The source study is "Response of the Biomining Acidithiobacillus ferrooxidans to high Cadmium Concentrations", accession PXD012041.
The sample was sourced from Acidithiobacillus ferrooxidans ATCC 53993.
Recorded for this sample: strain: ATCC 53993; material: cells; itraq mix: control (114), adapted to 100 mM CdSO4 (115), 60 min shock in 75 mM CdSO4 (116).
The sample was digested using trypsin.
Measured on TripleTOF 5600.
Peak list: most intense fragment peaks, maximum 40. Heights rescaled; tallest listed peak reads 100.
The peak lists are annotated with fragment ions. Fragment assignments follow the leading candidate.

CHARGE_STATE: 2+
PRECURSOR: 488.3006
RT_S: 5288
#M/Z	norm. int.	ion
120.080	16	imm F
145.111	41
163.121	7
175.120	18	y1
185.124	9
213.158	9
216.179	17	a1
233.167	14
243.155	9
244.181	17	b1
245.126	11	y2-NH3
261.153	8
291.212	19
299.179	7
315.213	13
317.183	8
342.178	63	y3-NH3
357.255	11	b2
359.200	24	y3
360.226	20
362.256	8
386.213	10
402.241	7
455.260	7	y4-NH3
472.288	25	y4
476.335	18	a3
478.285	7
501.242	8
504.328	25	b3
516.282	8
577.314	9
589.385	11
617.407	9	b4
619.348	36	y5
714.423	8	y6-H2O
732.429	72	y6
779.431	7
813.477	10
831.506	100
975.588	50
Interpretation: [iTRAQ4plex]-VLFLPSR
Estimated confidence: very strong, 99%
Monoisotopic mass: 974.6035 Da
Precursor error: -17.2 ppm
Intensity explained: 49%
Cleavages seen: 5 of 6
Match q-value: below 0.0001